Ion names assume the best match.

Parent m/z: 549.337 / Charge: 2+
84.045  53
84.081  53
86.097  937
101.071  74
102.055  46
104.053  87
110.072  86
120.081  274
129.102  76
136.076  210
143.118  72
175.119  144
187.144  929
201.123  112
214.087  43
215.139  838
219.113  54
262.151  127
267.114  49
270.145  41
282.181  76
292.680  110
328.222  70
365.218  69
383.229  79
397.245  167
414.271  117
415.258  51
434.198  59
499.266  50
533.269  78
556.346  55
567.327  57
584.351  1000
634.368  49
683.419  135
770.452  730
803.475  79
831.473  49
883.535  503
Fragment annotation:
y1 +R: 175.119
y6: 584.351
y6(2+): 292.680
y7 +V: 683.419
y8 +S: 770.452
y9 +I: 883.535
b2 +TL: 215.139
b3 +I: 328.222
b4 +S: 415.258
y6-17: 567.327
b4-18: 397.245
a2: 187.144
internal IS: 201.123
immonium L/I: 86.097
Peptide matches:
  TLISVPAGLAR, 85%
  TLISVPAGIAR, 10%
The sequence fits with Ile and with Leu.
Mods: none
Matched intensity: 73%
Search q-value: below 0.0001
Protein match: DedA family protein (Pden_3867, A1B8T9)
Organism: Paracoccus denitrificans
Observed mass: 1096.659 Da
Order taken from the database: T1-L2, P6-A10

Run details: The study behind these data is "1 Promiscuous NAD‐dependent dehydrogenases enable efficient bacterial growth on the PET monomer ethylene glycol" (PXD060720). Origin (species): Paracoccus denitrificans SD1. Recorded for this sample: material: cells. The proteins were cleaved with trypsin. Fragmentation by HCD; spectra measured on Orbitrap Exploris 480.